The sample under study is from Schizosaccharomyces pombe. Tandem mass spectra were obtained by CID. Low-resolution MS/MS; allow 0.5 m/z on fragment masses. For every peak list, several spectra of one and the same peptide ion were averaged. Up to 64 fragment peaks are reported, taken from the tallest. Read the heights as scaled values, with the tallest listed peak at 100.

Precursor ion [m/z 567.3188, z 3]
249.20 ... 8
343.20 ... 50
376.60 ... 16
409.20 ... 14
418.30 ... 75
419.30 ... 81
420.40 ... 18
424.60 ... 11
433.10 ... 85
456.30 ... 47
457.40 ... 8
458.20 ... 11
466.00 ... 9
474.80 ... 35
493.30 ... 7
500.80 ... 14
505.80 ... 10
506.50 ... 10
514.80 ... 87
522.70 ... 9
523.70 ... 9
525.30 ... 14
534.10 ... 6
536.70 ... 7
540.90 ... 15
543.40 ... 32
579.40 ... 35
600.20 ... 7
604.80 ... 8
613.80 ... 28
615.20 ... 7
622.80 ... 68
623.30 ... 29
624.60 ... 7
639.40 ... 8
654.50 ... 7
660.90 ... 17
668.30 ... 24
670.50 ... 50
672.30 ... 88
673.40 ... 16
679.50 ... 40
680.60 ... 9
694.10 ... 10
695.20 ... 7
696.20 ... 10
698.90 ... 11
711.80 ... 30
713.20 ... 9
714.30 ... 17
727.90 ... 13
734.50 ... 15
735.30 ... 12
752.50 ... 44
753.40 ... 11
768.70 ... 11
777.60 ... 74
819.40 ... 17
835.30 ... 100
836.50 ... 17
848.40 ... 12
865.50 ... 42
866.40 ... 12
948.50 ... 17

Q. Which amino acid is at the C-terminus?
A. K, that is, lysine.

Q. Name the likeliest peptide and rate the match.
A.
* QHYIPILYESLPVK (confident)

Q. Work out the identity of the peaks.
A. 343.20: y3 | 456.30: y4 | 543.40: y5 | 672.30: y6 | 835.30: y7 | 418.30: y7^2 | 948.50: y8 | 474.80: y8^2 | 639.40: b5 | 752.50: b6 | 376.60: b6^2 | 865.50: b7 | 433.10: b7^2 | 514.80: b8^2 | 579.40: b9^2 | 622.80: b10^2 | 679.50: b11^2 | 727.90: b12^2 | 777.60: b13^2 | 654.50: y6-H2O | 249.20: b2-NH3 | 505.80: b8-H2O^2 | 613.80: b10-H2O^2 | 670.50: b11-H2O^2 | 525.30: y5-H2O or b4-NH3 | 457.40: y4+i | 673.40: y6+i | 753.40: b6+i | 866.40: b7+i

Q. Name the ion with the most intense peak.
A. Assignment for m/z 835.30: y7, i.e. the last 7 residues (YESLPVK), charge 1+.

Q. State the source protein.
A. Replication factor C subunit 1 (rfc1, O60182), residues 770 to 783.

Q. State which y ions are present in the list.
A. y3, y4, y5, y6, y7 and y8.